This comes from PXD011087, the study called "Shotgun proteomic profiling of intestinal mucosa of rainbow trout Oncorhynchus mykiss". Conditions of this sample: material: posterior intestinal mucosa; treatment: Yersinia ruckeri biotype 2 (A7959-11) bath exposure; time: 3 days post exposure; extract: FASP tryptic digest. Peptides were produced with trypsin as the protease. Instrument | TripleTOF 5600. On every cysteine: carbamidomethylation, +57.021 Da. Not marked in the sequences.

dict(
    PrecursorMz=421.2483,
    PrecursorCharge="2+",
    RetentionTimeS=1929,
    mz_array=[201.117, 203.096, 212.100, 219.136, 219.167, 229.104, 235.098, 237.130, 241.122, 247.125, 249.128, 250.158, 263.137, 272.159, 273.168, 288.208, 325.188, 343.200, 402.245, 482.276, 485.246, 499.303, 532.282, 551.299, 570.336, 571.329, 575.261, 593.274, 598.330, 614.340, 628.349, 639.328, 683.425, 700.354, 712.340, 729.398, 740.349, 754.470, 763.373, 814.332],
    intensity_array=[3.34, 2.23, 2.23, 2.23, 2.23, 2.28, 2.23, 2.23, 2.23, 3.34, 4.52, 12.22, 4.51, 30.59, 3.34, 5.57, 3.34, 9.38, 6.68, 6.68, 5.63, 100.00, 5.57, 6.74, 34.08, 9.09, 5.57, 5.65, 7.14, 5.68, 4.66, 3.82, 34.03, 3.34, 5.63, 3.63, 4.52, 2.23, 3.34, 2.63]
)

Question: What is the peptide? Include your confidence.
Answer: {"SALAPGGLR": "very strong, 99%"}

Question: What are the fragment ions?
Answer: y2 (288.21) | y4 (402.25) | y5 (499.30) | y5(2+) (250.16) | y6 (570.34) | y7 (683.43) | y8 (754.47) | b3 (272.16) | b4 (343.20) | y5-NH3 (482.28) | b4-H2O (325.19)

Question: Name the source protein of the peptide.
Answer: Serine hydroxymethyltransferase (shmt2, A0A8C7PVP7), residues 388 to 396; the same sequence is also encoded elsewhere (other genes: 1).